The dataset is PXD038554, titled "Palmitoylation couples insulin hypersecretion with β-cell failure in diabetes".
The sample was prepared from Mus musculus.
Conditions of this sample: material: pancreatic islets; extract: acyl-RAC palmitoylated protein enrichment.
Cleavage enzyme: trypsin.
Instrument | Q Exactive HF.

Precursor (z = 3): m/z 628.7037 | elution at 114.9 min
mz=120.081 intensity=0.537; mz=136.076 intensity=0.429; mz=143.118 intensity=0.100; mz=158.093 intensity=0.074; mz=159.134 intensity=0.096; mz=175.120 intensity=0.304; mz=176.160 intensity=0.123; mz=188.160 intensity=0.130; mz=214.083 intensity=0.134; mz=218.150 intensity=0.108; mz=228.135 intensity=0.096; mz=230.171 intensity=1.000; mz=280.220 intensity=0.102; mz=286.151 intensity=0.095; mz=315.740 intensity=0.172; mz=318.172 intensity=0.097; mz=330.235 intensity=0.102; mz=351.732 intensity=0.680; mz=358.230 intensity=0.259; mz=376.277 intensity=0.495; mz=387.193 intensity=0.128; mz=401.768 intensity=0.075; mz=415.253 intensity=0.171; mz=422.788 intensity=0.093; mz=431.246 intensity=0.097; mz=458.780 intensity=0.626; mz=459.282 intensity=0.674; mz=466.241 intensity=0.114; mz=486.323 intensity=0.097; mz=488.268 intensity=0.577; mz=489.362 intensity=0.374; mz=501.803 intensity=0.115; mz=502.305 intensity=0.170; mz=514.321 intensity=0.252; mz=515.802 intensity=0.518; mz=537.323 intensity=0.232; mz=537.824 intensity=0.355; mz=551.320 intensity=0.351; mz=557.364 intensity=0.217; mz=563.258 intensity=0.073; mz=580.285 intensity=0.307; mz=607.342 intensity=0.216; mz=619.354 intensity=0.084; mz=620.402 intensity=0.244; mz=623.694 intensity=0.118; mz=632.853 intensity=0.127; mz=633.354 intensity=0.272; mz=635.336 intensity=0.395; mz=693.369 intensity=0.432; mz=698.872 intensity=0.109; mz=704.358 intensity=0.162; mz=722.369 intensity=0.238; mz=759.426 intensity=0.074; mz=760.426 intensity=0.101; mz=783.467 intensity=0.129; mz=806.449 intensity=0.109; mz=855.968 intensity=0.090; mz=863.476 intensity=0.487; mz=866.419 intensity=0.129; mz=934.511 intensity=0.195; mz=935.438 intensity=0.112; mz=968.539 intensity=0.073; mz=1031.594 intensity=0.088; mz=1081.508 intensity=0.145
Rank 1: [TMT6plex]-K[TMT6plex]DVDNAYMIK[TMT6plex] - 99%
PTMs: a TMT 6/10/11-plex tag on the N-terminus, a TMT 6/10/11-plex tag on K1 and a TMT 6/10/11-plex tag on K10; Theoretical neutral mass: 1883.0795 Da; Precursor mass error: +5.2 ppm; Intensity explained: 38%; Backbone bonds with an ion: 7 of 9; Taxon: Homo sapiens; Neutral mass: 1883.089 Da
Interpreted peaks:
- y1, 376.277
- y2, 489.362
- y3, 620.402
- y4, 783.467
- y6, 968.539
- b2^2, 351.732
- b4^2, 458.780
- b5^2, 515.802
- b6^2, 551.320
- b7^2, 632.853
- imm(Y), 136.076
- tag ion, 230.171
- b4^2 iso1, 459.282